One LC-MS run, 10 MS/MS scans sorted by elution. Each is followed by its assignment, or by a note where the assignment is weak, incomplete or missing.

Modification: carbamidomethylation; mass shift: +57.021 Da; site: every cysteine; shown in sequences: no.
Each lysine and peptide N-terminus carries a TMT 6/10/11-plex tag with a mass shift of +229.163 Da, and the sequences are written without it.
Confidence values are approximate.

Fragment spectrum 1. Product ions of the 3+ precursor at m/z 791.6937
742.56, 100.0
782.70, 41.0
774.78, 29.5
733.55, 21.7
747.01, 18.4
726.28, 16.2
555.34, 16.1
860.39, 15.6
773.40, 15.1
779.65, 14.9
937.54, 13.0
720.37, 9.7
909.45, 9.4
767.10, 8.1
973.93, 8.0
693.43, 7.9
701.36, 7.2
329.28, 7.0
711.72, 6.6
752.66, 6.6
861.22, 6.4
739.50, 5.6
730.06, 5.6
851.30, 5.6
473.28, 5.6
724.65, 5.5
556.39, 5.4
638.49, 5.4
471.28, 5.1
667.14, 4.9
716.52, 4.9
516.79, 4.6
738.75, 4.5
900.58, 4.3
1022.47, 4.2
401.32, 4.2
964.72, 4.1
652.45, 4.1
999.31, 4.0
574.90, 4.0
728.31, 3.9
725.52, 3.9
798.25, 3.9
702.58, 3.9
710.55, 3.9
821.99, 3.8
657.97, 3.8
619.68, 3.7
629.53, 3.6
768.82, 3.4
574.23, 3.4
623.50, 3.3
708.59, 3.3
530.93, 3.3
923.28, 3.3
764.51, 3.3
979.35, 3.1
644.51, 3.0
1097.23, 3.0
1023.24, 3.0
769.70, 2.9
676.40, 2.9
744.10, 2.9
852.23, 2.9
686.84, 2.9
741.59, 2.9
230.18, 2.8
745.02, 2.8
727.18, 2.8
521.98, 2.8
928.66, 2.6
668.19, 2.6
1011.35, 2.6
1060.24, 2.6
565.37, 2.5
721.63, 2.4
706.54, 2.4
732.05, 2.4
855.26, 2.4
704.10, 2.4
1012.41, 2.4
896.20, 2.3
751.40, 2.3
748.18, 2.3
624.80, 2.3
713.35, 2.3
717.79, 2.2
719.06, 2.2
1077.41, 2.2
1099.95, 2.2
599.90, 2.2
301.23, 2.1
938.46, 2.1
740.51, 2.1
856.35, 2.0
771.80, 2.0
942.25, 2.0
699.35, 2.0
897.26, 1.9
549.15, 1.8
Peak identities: b1 at 329.28 | y3 at 401.32 | b3 at 555.34 | b3 13C at 556.39 | b4 at 652.45 | y18-H3PO4++ at 860.39 | y18++ at 909.45 | b18-H3PO4++ at 937.54 | y19++ at 973.93
Possible peptides:
1. VPEPPSSHSQGSGPSSGS[+79.9663]PER with an M+1 precursor [moderate]
2. VPEPPSSHSQGSGPS[+79.9663]SGSPER with an M+1 precursor [very low]
3. VPEPPSSHSQGSGPSS[+79.9663]GSPER with an M+1 precursor [very low]
The peaks do not settle the modification site.
Protein's organism: Homo sapiens

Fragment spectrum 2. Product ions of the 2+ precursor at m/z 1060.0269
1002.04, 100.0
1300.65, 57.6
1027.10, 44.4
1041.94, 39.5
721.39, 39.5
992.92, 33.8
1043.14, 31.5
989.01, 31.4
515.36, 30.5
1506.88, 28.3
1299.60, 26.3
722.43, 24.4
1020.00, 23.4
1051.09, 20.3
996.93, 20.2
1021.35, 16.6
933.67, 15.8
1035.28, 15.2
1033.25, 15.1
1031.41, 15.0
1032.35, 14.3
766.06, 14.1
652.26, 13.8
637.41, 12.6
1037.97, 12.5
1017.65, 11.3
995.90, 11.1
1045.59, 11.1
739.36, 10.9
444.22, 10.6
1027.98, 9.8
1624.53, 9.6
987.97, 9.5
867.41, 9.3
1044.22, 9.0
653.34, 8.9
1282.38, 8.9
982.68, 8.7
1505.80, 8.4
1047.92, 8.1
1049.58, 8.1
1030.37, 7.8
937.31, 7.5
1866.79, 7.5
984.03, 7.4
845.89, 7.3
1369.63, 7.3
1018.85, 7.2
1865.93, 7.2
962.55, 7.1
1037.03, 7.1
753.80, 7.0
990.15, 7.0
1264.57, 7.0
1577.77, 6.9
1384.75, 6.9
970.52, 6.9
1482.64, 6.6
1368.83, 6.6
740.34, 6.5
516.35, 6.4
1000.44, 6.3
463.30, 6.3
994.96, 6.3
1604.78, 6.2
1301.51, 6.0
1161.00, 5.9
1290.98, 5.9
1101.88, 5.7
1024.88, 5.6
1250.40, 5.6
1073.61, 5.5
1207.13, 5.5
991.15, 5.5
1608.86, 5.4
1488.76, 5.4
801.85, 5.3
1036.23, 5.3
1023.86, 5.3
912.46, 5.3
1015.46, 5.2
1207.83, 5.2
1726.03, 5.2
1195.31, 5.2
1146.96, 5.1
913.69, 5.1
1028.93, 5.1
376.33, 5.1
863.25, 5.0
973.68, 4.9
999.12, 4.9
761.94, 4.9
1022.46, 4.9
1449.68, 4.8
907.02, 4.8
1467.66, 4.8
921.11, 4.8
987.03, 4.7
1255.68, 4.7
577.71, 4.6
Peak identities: y1 at 376.33 | b2 at 444.22 | y2 at 463.30 | b3 at 515.36 | b3 13C at 516.35 | y4 at 637.41 | b4 at 652.26 | b5-H3PO4 at 721.39 | y6 at 867.41 | b7 at 1017.65 | b7 13C at 1018.85 | y10 at 1299.60 | y11-H3PO4 at 1368.83 | y11-NH3 at 1449.68 | y12-H3PO4 at 1505.80
Possible peptides:
1. TIAHS[+79.9663]PTSFTESSSK with an M+1 precursor [low]
2. TIAHSPT[+79.9663]SFTESSSK with an M+1 precursor [very low]
3. TIAHSPTS[+79.9663]FTESSSK with an M+1 precursor [very low]
The peaks do not settle the modification site.
Protein's organism: Homo sapiens

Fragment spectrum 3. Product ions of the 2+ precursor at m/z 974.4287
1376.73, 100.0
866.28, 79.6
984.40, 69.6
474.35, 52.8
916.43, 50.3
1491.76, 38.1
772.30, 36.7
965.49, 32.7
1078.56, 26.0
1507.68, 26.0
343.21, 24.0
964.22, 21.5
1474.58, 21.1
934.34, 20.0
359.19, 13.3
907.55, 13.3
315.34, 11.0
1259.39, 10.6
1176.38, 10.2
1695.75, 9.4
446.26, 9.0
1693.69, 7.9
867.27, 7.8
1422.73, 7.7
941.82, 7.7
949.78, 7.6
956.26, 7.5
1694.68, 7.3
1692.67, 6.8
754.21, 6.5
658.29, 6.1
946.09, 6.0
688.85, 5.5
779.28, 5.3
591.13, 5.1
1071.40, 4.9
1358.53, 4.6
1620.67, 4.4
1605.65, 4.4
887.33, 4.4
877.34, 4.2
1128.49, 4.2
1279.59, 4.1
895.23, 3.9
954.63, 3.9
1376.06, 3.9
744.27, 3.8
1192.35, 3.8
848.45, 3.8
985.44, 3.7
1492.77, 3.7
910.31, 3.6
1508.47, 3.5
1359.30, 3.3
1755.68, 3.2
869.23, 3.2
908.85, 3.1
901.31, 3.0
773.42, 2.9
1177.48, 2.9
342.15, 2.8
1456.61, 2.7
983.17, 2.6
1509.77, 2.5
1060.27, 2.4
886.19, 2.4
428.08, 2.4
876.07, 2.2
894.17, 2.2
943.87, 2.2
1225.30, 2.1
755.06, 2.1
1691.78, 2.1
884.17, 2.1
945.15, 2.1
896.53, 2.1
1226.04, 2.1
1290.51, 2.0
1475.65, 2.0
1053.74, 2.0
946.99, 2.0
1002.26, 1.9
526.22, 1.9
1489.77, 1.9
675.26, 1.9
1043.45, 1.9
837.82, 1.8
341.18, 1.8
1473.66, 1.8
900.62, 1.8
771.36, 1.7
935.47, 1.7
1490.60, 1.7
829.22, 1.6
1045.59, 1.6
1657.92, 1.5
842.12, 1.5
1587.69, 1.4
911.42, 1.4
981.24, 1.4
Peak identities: a1 at 315.34 | y3-NH3 at 342.15 | b1 at 343.21 | y3 at 359.19 | y4-H3PO4 at 428.08 | a2 at 446.26 | b2 at 474.35 | y4 at 526.22 | y5-H3PO4 at 591.13 | b4 at 658.29 | a5 at 744.27 | b5 at 772.30 | b5 13C at 773.42 | y7-H3PO4 at 779.28 | y8-H3PO4 at 866.28 | y8-H3PO4 13C at 867.27 | b6 at 869.23 | y7 at 877.34 | y8 at 964.22 | prec-H2O++ at 965.49 | y9-H3PO4 at 981.24 | b7 at 984.40 | b7 13C at 985.44 | b8 at 1071.40 | y10-H3PO4 at 1078.56 | b9 at 1128.49 | y10 at 1176.38 | y10 13C at 1177.48 | y11-H3PO4 at 1192.35 | b10 at 1259.39 | y12-H3PO4 at 1279.59 | y11 at 1290.51 | y13-H3PO4 at 1376.73 | b11 at 1422.73 | y13-H2O at 1456.61 | y13 at 1474.58 | y13 13C at 1475.65 | b12-H3PO4 at 1491.76 | b12-H3PO4 13C at 1492.77 | y14-H3PO4 at 1507.68 | y14 at 1605.65 | b14-H2O at 1755.68
Possible peptides:
1. LMPSNPDSGMYS[+79.9663]PSR [high]
2. LMPSNPDSGMYSPS[+79.9663]R [very low]
The peaks do not settle the modification site.
Chemical formula: C76[13C]4H128N20[15N]O29PS2 | Protein's organism: Homo sapiens

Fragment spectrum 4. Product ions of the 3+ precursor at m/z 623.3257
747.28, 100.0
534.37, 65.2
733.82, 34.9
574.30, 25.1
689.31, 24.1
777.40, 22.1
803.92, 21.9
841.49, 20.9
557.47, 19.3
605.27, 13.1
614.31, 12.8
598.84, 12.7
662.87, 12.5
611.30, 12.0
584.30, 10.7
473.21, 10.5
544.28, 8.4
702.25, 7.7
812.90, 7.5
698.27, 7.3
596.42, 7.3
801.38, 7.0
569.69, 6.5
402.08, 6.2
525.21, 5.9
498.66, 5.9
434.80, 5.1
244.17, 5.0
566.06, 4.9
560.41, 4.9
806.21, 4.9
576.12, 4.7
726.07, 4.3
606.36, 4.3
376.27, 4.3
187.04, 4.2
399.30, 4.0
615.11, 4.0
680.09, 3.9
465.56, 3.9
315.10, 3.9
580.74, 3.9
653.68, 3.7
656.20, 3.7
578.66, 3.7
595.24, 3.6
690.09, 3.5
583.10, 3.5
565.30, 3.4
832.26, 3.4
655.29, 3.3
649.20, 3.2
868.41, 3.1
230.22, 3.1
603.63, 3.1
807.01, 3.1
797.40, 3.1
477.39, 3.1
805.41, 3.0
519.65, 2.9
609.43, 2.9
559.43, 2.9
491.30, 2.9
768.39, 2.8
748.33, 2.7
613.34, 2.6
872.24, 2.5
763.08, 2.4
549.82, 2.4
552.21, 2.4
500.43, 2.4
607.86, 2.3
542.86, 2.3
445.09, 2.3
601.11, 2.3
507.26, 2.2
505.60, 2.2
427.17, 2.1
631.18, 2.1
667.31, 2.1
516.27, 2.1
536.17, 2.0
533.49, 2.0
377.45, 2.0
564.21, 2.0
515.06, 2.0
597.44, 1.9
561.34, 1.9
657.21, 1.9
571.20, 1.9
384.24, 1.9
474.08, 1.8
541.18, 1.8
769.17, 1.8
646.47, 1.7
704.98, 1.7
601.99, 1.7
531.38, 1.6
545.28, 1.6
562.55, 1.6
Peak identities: y2 at 187.04 | y3 at 244.17 | y4 at 315.10 | y5 at 402.08 | y6 at 473.21 | y6 13C at 474.08 | b10++ at 534.37 | y7 at 544.28 | y7 13C at 545.28 | b11++ at 584.30 | y8 at 631.18 | b13++ at 662.87 | b14-H2O++ at 689.31 | y9 at 702.25 | b15++ at 733.82 | b16++ at 777.40 | b7 at 797.40 | y10 at 801.38 | b17-H2O++ at 803.92 | b18++ at 841.49 | b8 at 868.41
Possible peptides:
1. GGPEGVAAQAVASAASAGPA [high]
Chemical formula: C76[13C]4H131N22[15N]O28 | Protein's organism: Homo sapiens

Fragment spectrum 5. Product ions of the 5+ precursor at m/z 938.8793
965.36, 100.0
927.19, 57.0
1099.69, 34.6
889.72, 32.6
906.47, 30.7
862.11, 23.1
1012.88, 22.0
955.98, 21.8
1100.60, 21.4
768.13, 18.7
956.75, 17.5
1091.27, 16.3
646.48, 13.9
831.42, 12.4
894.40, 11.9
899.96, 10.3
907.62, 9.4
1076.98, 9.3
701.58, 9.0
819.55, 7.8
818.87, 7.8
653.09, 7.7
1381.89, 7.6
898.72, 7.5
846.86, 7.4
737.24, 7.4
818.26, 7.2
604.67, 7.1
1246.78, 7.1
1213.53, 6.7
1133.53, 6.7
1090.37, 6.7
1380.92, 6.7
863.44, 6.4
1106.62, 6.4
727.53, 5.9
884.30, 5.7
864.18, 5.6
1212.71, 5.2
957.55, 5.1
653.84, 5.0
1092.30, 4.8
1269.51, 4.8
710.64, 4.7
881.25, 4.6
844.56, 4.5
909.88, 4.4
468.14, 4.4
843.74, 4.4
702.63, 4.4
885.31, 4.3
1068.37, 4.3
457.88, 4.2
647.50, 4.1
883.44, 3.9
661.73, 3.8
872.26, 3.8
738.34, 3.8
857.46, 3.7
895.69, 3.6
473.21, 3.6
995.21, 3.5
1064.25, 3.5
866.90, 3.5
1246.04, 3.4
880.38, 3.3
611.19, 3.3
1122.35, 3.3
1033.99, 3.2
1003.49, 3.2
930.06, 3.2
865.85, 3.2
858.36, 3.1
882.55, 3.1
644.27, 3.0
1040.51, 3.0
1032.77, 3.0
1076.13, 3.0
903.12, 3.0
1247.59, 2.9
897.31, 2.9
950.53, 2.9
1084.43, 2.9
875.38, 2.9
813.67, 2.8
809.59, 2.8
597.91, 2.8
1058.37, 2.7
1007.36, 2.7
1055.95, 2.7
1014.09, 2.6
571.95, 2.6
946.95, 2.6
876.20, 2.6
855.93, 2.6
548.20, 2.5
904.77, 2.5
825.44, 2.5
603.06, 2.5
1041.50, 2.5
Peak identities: y9++ at 646.48 | y11++ at 768.13 | y20+++ at 831.42 | y13++ at 862.11 | y15++ or b13-H2O++ at 955.98 | b13++ at 965.36 | y17++ at 1076.98 | b16++ at 1099.69
Possible peptides:
1. TNM[+15.9949]S[+79.9663]SVKTPETVVPTAPELQISTSTDQPVT[+79.9663]PKPTSR with an M+2 precursor [very low]
2. TNM[+15.9949]SS[+79.9663]VKTPETVVPTAPELQISTSTDQPVT[+79.9663]PKPTSR with an M+2 precursor [very low]
3. TNM[+15.9949]SSVKT[+79.9663]PETVVPTAPELQISTSTDQPVT[+79.9663]PKPTSR with an M+2 precursor [very low]
4. T[+79.9663]NM[+15.9949]SSVKTPETVVPTAPELQISTSTDQPVT[+79.9663]PKPTSR with an M+2 precursor [very low]
The peaks do not settle the modification site.

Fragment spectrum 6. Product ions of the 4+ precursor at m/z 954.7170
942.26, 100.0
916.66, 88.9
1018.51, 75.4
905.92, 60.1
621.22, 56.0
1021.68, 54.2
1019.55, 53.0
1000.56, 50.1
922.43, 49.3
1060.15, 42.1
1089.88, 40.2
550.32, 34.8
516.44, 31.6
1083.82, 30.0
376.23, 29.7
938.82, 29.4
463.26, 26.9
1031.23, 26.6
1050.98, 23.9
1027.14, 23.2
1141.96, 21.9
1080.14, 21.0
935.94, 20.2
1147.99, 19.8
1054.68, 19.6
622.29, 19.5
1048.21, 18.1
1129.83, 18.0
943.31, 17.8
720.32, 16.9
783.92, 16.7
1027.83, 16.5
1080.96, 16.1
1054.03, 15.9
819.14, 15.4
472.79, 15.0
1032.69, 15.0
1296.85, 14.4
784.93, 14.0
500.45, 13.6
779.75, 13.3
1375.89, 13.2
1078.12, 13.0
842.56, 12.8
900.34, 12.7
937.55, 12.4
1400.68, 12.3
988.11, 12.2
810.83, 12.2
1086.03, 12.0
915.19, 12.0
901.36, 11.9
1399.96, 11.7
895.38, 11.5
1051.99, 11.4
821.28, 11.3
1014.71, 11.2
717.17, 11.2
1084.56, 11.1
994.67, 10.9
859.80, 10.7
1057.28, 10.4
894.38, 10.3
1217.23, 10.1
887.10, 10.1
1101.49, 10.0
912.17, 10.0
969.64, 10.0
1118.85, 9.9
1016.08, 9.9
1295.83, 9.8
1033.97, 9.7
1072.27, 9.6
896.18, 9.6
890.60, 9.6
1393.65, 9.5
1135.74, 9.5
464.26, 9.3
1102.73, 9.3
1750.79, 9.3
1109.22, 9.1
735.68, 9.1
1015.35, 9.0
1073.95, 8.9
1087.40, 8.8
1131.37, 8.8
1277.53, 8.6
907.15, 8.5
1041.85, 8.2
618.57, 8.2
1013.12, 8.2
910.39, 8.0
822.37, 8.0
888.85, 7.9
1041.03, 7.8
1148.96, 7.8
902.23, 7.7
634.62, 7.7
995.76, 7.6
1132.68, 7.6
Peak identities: y1 at 376.23 | y2 at 463.26 | y2 13C at 464.26 | y8++ at 516.44 | y3 at 550.32 | y4 at 621.22 | y4 13C at 622.29 | y5 at 720.32 | y15++ at 916.66 | b8 at 1018.51 | b8 13C at 1019.55 | y17++ at 1050.98 | b19-H2O++ at 1089.88 | y18++ at 1101.49 | y19++ at 1129.83 | b20++ at 1147.99 | y24++ at 1399.96
Possible peptides:
1. TAESVTSLPSQNNGTTS[+79.9663]PDPFESQPLTVASSK [low]
2. TAESVTSLPSQNNGT[+79.9663]TSPDPFESQPLTVASSK [very low]
3. TAESVTSLPSQNNGTT[+79.9663]SPDPFESQPLTVASSK [very low]
4. TAESVTSLPS[+79.9663]QNNGTTSPDPFESQPLTVASSK [very low]
The peaks do not settle the modification site.
Protein's organism: Homo sapiens

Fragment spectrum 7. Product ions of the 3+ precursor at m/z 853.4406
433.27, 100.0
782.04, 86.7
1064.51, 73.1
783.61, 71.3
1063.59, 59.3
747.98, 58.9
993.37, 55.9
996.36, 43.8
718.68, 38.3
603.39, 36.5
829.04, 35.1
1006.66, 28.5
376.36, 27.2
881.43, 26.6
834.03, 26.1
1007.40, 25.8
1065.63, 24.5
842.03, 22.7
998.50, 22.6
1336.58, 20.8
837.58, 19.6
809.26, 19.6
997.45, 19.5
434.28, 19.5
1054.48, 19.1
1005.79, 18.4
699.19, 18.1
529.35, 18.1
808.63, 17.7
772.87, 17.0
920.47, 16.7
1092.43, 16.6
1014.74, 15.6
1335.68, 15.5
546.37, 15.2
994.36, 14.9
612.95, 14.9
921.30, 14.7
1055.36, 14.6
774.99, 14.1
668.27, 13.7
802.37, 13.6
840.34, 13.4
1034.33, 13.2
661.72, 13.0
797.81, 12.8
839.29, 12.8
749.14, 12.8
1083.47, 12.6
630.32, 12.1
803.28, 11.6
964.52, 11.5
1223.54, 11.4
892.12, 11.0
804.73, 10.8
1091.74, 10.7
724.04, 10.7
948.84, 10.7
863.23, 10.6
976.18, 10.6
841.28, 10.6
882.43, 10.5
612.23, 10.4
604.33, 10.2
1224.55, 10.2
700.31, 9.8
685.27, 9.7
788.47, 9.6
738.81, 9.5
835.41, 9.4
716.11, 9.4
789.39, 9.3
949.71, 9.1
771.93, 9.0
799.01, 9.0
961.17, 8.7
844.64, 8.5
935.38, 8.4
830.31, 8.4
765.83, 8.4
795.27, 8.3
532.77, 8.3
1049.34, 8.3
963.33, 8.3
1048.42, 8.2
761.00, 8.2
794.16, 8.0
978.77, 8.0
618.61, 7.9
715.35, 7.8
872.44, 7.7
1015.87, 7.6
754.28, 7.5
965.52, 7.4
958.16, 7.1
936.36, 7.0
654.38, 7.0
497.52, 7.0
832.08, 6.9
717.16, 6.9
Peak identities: y1 at 376.36 | y2 at 433.27 | y2 13C at 434.28 | b3 at 529.35 | y3 at 546.37 | y4 at 603.39 | y4 13C at 604.33 | b4 at 630.32 | b11++ at 668.27 | y5 at 718.68 | y12++ at 747.98 | b13++ at 782.04 | y13++ at 783.61 | y6 or y15++ at 881.43 | b17-H3PO4++ at 958.16 | b7 at 993.37 | b7 13C at 994.36 | y7 at 996.36 | y7 13C at 997.45 | b18-H3PO4++ at 1014.74 | b18++ at 1063.59 | b8 at 1064.51 | b8 13C at 1065.63 | y9 at 1223.54 | y9 13C at 1224.55 | b11 at 1335.68
Possible peptides:
1. SVLTS[+79.9663]PVAN[+0.9840]GVNLDYDGLGK [high]
Chemical formula: C104[13C]8H183N24[15N]2O39P | Protein's organism: Homo sapiens

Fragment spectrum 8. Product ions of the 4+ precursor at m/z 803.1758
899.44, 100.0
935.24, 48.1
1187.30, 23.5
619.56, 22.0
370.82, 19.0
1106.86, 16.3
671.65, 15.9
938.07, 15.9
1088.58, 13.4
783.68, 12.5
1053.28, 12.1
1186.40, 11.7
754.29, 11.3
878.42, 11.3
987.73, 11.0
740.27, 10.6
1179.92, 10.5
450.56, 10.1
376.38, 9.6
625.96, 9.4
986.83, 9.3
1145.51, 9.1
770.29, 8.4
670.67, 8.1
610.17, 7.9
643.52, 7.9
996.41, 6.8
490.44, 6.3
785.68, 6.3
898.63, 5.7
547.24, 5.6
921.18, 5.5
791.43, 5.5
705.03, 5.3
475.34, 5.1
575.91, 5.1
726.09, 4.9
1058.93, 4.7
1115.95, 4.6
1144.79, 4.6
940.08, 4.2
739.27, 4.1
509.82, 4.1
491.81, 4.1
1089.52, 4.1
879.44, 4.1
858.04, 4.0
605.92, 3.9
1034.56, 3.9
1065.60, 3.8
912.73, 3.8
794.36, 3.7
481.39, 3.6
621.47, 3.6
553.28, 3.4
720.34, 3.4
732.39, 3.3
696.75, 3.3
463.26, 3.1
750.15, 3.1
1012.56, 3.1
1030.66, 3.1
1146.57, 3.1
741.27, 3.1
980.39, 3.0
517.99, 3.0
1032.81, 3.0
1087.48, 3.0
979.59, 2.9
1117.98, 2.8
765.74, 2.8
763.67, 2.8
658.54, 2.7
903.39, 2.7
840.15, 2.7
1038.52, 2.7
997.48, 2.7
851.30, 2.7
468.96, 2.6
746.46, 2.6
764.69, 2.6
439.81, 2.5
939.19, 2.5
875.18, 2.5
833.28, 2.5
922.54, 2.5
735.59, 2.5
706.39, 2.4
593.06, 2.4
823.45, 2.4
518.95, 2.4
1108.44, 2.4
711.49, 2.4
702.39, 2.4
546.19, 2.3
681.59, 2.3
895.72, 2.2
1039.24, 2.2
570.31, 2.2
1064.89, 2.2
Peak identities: y5++ at 370.82 | y1 at 376.38 | y2 at 475.34 | b11++ at 619.56 | y5 at 740.27 | y5 13C at 741.27 | y6-H3PO4 at 823.45 | b6 at 878.42 | b6 13C at 879.44 | b7 at 979.59 | y17++ at 986.83 | y7 at 1034.56 | b20++ at 1053.28 | b21++ or y8-NH3 at 1088.58 | b22++ at 1145.51 | b23-H3PO4++ at 1186.40
Possible peptides:
1. HIELGVTGGGSPEN[+0.9840]GDGALLAIT[+79.9663]PPAVK [high]
Chemical formula: C133[13C]8H232N33[15N]2O47P | Protein's organism: Homo sapiens

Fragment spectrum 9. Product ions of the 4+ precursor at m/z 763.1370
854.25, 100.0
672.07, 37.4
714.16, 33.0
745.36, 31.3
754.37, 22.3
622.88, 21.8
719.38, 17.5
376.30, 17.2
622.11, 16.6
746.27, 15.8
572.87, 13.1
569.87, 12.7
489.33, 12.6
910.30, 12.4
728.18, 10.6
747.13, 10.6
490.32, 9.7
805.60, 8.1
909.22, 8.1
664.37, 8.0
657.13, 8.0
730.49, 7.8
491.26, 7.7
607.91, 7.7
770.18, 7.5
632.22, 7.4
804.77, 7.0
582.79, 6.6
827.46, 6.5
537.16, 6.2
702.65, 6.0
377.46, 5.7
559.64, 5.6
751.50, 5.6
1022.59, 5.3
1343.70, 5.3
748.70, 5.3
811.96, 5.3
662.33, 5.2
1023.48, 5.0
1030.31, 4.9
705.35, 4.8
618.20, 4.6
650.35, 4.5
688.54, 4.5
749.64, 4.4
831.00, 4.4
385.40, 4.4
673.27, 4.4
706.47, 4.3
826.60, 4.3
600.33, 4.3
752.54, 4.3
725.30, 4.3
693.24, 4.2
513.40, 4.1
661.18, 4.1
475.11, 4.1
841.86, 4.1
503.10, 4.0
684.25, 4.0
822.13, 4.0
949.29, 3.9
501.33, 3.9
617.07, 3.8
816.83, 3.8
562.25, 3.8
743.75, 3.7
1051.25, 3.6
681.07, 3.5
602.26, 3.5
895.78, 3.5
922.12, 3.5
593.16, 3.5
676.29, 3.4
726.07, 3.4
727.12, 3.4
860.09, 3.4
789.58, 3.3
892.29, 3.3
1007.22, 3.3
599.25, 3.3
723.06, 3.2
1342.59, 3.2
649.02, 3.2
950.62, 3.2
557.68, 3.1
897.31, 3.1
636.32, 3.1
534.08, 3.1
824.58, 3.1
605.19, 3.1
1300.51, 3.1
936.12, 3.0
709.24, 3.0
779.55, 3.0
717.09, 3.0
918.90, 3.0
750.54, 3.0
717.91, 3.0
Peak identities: y1 at 376.30 | y1 13C at 377.46 | a3 at 489.33 | b8++ at 572.87 | b4 at 664.37 | b10++ at 672.07 | y14-H3PO4++ or y13++ at 805.60 | y14++ at 854.25 | y7 at 1022.59 | b10 at 1342.59
Possible peptides:
1. TVSFS[+79.9663]AIEVVPAPEPPPAT[+79.9663]PPQ[+0.9840]AK [low]
2. TVSFS[+79.9663]AIEVVPAPEPPPAT[+79.9663]PPQAK with an M+1 precursor [very low]
3. TVS[+79.9663]FSAIEVVPAPEPPPAT[+79.9663]PPQAK with an M+1 precursor [very low]

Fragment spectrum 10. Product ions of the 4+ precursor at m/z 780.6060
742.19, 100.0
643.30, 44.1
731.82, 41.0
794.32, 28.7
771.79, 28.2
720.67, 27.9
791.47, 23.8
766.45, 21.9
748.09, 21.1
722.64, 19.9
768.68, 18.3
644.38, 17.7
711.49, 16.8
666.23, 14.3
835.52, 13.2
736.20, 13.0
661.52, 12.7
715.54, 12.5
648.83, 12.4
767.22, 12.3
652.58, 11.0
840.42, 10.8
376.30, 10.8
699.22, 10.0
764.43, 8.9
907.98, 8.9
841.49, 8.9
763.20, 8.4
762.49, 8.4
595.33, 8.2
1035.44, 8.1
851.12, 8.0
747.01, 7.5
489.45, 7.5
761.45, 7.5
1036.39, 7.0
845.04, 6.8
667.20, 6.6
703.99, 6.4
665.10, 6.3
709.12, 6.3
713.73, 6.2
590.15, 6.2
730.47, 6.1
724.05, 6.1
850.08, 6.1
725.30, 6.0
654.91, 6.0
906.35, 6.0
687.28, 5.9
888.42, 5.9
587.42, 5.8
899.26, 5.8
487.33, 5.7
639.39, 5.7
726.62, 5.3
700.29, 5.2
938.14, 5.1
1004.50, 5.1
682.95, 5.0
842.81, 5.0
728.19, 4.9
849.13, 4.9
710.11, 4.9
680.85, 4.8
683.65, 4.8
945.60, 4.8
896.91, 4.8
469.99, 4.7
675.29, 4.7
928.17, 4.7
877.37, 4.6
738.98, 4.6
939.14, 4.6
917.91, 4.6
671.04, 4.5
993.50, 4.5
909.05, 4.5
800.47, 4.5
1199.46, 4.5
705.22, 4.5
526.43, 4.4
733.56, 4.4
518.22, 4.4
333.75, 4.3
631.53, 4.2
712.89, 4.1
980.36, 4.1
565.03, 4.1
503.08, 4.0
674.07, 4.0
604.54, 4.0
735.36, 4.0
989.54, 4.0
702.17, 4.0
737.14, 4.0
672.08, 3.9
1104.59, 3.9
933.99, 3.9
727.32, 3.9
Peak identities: nothing assigned
Possible peptides: unassigned

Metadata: Biological source: Homo sapiens. Conditions of this sample: strain: HEK293T; material: cells; extract: phosphopeptide enrichment (Fe-NTA); fraction: 6. The proteins underwent trypsin digestion. Data were collected with CID fragmentation on Orbitrap Fusion Lumos. Fragment tolerance: 0.5 m/z.